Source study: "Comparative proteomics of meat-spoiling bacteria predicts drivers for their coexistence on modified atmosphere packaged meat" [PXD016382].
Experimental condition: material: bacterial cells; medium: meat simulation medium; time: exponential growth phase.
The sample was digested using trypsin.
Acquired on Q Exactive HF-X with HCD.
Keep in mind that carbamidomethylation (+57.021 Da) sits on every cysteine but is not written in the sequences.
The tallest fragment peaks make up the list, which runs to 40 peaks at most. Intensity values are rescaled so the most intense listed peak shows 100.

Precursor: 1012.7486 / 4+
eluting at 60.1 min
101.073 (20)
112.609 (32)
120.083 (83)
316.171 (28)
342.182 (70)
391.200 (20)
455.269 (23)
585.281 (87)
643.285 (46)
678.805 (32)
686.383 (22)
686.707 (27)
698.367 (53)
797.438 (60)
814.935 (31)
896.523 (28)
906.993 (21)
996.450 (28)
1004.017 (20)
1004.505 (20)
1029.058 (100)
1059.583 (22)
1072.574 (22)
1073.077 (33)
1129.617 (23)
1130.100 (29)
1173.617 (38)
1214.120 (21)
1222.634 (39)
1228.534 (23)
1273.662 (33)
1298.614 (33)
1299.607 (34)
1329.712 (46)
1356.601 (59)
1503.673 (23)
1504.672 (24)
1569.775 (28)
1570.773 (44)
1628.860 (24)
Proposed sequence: VAAQNSHFEDEGAFTGENSPFAIADLGVNYVVIGHSER, very likely
Precursor error: +15.3 ppm; Intensity explained: 64%; Bonds covered: 15 of 37; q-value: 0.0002; Taxon: Brochothrix thermosphacta; Precursor neutral mass: 4046.965 Da; Order taken from the database: V1-E11, G16-N18, P20-F21, A22-I23, A24-L26, G27-V28, N29-V31, G34-H35, S36-R38
Fragment ions:
m/z 101.073: imm(Q)
m/z 120.083: imm(F)
m/z 316.171: PFA internal
m/z 391.200: y(3)
m/z 585.281: y(5)
m/z 643.285: b(12)^2+
m/z 678.805: b(13)^2+
m/z 698.367: y(6)
m/z 797.438: y(7)
m/z 814.935: y(15)^2+
m/z 906.993: y(17)^2+
m/z 1029.058: y(19)^2+
m/z 1072.574: y(20)^2+
m/z 1073.077: y(20)^2+ iso1
m/z 1173.617: y(10)
m/z 1214.120: y(23)-NH3^2+
m/z 1222.634: y(23)^2+
m/z 1228.534: b(11)
m/z 1329.712: y(12)
m/z 1356.601: b(13)
m/z 1503.673: b(14)
m/z 1504.672: b(14) iso1
m/z 1628.860: y(15)